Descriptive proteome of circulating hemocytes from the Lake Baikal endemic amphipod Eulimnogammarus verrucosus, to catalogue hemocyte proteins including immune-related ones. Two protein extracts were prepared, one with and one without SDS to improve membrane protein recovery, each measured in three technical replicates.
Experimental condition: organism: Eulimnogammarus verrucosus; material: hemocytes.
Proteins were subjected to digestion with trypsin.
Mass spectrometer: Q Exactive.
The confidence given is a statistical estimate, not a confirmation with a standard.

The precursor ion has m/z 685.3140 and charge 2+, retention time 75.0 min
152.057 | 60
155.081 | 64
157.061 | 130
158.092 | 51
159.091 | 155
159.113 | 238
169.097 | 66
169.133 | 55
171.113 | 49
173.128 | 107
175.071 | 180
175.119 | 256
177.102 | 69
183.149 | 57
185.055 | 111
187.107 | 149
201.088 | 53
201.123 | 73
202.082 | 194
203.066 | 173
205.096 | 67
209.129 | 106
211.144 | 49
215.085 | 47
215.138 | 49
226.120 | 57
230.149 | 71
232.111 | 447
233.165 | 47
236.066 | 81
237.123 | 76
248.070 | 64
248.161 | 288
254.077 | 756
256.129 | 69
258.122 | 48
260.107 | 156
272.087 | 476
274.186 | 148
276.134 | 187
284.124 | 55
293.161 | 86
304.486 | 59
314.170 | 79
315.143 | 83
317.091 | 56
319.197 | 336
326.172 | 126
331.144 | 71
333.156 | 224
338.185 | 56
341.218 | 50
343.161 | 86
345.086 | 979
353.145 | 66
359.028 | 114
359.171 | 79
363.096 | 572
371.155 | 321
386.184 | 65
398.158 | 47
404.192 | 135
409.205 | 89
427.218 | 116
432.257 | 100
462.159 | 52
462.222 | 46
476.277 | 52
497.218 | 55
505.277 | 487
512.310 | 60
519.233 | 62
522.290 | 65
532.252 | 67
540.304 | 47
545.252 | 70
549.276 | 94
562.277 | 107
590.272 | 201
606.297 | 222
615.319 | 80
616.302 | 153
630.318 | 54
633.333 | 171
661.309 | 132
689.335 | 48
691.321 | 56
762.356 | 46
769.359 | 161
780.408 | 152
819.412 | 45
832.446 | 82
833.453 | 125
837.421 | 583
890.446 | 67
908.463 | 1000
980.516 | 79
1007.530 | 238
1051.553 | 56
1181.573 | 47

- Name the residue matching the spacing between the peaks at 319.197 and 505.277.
  It works out to 186.080, which fits tryptophan (W) (residue mass 186.079).

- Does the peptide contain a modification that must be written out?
  Yes, it has carbamidomethylation on C3.

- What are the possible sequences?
  DSC(cam)VAGFQWATK 0.99

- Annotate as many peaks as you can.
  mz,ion
248.161,y2 +TK
319.197,y3 +A
505.277,y4 +W
633.333,y5 +Q
780.408,y6 +F
837.421,y7 +G
908.463,y8 +A
1007.530,y9 +V
203.066,b2 +DS
363.096,b3 +C(cam)
230.149,y2-H2O
615.319,y5-H2O
616.302,y5-NH3
819.412,y7-H2O
890.446,y8-H2O
185.055,b2-H2O
345.086,b3-H2O
175.071,a2
171.113,internal VA
177.102,internal GF-CO
205.096,internal GF
232.111,internal C(cam)V-CO
248.070,internal SC(cam)
258.122,internal WA
260.107,internal C(cam)V
276.134,internal FQ
315.143,internal QW
331.144,internal C(cam)VA
333.156,internal GFQ
359.171,internal WAT
386.184,internal QWA
404.192,internal AGFQ
519.233,internal GFQW
159.091,immonium W